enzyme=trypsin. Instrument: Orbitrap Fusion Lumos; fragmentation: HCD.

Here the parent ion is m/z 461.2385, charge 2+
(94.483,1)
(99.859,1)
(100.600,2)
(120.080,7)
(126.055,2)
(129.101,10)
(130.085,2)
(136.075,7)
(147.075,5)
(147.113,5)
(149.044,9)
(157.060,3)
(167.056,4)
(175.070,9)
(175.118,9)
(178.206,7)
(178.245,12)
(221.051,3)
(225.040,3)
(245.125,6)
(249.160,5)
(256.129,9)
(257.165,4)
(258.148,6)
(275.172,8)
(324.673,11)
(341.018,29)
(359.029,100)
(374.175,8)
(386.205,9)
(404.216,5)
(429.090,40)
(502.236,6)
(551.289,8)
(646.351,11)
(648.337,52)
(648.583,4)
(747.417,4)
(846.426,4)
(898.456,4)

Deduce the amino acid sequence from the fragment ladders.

The precursor is at m/z 461.2385, its charge is 2+, and its neutral mass is 920.462 Da.

Stepping through the y ions from the C-terminus, beginning from water plus a proton (19.018):
y1 147.113: +128.095 = K
y2 275.172: +128.059 = Q
y3 404.216: +129.044 = E
y4 551.289: +147.073 = F
y5 648.337: +97.048 = P
y6 747.417: +99.080 = V
Last y ion to MH+: 174.05 = a gap that could be A + C, or S + S

These singly charged ions give only part of the sequence: <gap 174.05>VPFEQK.

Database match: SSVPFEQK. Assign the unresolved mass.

The gap of 174.05 is SS, calculated 174.064.
Its calculated mass is 920.460 Da, and the precursor gives 920.462.

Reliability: secure
Annotation:
120.080: immonium F
129.101: y1-H2O
130.085: y1-NH3
147.075: a2
147.113: y1
157.060: b2-H2O
175.070: b2
256.129: b3-H2O
258.148: y2-NH3
275.172: y2
324.673: y5²⁺
374.175: internal-PFE
386.205: y3-H2O
404.216: y3
551.289: y4
648.337: y5
747.417: y6